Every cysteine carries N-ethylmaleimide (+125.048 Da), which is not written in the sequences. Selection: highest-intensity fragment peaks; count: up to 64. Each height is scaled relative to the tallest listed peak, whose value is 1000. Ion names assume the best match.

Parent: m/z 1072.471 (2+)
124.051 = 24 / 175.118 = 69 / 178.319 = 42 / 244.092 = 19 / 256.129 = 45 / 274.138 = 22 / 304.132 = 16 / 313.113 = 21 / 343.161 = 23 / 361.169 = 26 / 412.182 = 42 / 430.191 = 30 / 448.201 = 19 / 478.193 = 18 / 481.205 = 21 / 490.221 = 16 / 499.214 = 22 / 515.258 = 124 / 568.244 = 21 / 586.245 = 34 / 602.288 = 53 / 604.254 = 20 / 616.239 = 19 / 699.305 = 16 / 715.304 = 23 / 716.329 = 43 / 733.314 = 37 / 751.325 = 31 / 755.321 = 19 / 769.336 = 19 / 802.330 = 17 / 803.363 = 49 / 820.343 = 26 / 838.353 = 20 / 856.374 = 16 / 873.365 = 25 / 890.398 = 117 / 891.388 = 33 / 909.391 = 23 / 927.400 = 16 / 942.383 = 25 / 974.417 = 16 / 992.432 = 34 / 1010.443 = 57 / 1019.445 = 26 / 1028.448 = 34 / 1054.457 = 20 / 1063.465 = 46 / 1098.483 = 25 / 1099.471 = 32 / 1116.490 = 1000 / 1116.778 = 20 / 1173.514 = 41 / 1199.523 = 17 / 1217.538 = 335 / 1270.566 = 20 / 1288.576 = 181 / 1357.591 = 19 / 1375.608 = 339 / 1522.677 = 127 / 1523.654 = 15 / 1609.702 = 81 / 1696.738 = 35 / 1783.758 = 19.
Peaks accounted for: y1 175.12; y4 515.26; y5 602.29; y6 716.33; y7 803.36; y8 890.40; y9 1019.45; y10 1116.49; y11 1217.54; y12 1288.58; y13 1375.61; y14 1522.68; y15 1609.70; y16 1696.74; y17 1783.76; b3 274.14; b4 361.17; b5 448.20; b8 769.34; b9 856.37; b10 927.40; b11 1028.45; y6-NH3 699.31; y8-NH3 873.37; y10-H2O 1098.48; y10-NH3 1099.47; y11-H2O 1199.52; y12-H2O 1270.57; y13-H2O 1357.59; b3-H2O 256.13; b4-H2O 343.16; b5-H2O 430.19; b7-H2O 604.25; b8-H2O 751.33; b9-H2O 838.35; b10-H2O 909.39; b11-H2O 1010.44; parent-H2O²⁺ 1063.47; QD internal 244.09
Putative IDs:
* SSVSSSSFSATPESSNSPQDR | near certain, 99%
Molecular formula: C85H134N26O39
Calculated mass: 2142.9301 Da
Cleavages seen: 16 of 20
Order taken from the database: S1-V3, P18-D20

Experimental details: The study covers Yarrowia lipolytica and Rhodotorula toruloides. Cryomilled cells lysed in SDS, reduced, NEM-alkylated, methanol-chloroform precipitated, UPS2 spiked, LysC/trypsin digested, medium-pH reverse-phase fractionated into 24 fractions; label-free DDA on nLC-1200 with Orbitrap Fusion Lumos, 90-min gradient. Sample conditions: strain: IFO0880; material: cells; method: label-free data-dependent acquisition, Orbitrap Fusion Lumos. Digestion enzyme: trypsin. Fragmentation technique: HCD.